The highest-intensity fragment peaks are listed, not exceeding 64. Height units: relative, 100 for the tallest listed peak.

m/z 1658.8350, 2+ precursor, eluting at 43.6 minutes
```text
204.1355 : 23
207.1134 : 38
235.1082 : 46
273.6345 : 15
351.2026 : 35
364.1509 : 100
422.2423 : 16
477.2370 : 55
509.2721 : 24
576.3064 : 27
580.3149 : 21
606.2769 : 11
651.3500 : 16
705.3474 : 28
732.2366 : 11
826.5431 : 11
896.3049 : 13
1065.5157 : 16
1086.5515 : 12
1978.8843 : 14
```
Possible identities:
1. SFELVEVNPILDEHNETATLATELAASAFGK [high, 90%]
Mods: none
Calculated mass: 3315.6511 Da
Error: +1.3 ppm
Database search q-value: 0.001
Protein match: Arginase (rocF, A0A558GEV3)
Protein's organism: Haloferax volcanii
Order not fixed by the main ion series: S1-F2, V7-L24, G30-K31
Peak annotations: y2 (204.1355); a2 (207.1134); b2 (235.1082); y3 (351.2026); b3 (364.1509); y4 (422.2423); b4 (477.2370); y5 (509.2721); b5 (576.3064); y6 (580.3149); y7 (651.3500); b6 (705.3474)

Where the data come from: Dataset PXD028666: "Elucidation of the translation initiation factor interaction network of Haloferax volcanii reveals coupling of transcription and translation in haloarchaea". organism=Haloferax volcanii. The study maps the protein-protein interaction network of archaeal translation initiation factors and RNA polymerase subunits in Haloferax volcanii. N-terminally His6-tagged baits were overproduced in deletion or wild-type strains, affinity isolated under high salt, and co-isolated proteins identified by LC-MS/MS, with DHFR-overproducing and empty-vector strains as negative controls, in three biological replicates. Recorded for this sample: material: cytoplasmic extract, nickel affinity eluate; extract: His6-tag co-affinity isolation, tryptic digest. Digestion enzyme: trypsin. Instrument: LTQ Orbitrap Velos (fragmentation by HCD).